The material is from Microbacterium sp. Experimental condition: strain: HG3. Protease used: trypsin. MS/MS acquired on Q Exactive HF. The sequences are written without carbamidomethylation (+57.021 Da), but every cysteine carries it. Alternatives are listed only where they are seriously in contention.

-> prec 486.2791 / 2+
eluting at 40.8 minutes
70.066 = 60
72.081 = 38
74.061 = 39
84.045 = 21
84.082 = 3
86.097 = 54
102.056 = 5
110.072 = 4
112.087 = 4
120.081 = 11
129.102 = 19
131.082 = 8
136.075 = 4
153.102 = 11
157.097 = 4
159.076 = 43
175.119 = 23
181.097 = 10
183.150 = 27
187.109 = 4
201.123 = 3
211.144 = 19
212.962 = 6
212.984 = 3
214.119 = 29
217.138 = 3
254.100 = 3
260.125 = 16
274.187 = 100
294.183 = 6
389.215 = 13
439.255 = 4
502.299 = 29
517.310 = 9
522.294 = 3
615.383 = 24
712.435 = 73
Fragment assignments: 70.066 = immonium P, 72.081 = immonium V, 74.061 = a1, 86.097 = immonium L/I, 112.087 = immonium R-NH3, 131.082 = a2, 159.076 = b2, 175.119 = y1, 183.150 = internal PL-CO, 211.144 = internal PL, 260.125 = b3, 274.187 = y2, 389.215 = y3, 439.255 = internal PLID, 502.299 = y4, 615.383 = y5, 712.435 = y6
Candidates, best first:
- TGTPLIDVR | moderate
- SATPLIDVR | very weak
More than one peptide fits the precursor and some of the fragments.
Observed mass: 970.544 Da